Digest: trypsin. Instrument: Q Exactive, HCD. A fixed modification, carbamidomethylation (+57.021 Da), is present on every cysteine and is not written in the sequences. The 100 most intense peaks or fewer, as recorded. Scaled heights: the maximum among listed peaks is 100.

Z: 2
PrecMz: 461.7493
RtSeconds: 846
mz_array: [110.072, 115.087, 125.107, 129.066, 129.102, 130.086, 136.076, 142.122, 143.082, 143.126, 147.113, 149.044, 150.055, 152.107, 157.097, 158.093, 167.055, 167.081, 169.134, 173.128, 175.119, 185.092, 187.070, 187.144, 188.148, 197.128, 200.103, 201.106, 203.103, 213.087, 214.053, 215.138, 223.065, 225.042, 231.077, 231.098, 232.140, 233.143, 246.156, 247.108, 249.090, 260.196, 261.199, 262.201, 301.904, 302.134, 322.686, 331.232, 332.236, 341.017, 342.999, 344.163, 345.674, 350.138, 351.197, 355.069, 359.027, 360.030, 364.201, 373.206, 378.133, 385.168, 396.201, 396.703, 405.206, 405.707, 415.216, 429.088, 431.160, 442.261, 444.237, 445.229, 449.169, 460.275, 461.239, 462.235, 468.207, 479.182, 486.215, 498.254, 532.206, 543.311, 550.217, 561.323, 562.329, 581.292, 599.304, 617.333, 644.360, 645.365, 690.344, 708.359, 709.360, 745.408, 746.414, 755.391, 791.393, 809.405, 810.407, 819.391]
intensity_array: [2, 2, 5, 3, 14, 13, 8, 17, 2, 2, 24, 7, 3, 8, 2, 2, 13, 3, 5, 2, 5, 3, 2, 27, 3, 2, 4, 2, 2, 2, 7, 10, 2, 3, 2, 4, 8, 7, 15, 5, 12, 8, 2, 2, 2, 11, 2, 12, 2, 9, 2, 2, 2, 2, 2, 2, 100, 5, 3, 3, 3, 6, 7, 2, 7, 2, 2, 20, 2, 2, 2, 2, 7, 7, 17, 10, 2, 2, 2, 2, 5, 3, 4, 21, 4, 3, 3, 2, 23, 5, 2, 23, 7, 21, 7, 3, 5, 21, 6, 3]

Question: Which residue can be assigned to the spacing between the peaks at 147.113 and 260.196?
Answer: Peak-to-peak difference 113.083; matches leucine or isoleucine (L/I), residue mass 113.084.

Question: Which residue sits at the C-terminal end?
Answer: Lysine, K.

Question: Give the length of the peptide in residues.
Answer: Residue count: 8.

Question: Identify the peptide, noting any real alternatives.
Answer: LTM[Oxidation]TEAIK (99%)

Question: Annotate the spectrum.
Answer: 147.113 y1, 260.196 y2, 331.232 y3, 561.323 y5, 708.359 y6, 809.405 y7, 405.206 y7 2+, 215.138 b2, 129.102 y1-H2O, 130.086 y1-NH3, 442.261 y4-H2O, 543.311 y5-H2O, 644.360 y6-CH4SO, 690.344 y6-H2O, 345.674 y6-H2O 2+, 745.408 y7-CH4SO, 791.393 y7-H2O, 373.206 y7-CH4SO 2+, 396.201 y7-H2O 2+, 197.128 b2-H2O, 344.163 b3-H2O, 599.304 b6-CH4SO, 187.144 a2, 302.134 internal TEA, 350.138 internal TM[Oxidation]T, 378.133 internal M[Oxidation]TE, 415.216 internal TEAI, 449.169 internal M[Oxidation]TEA, 479.182 internal TM[Oxidation]TE, 188.148 a2 13C, 261.199 y2 13C, 332.236 y3 13C, 396.703 y7-H2O 2+ 13C, 405.707 y7 2+ 13C, 562.329 y5 13C, 645.365 y6-CH4SO 13C, 709.360 y6 13C, 746.414 y7-CH4SO 13C, 810.407 y7 13C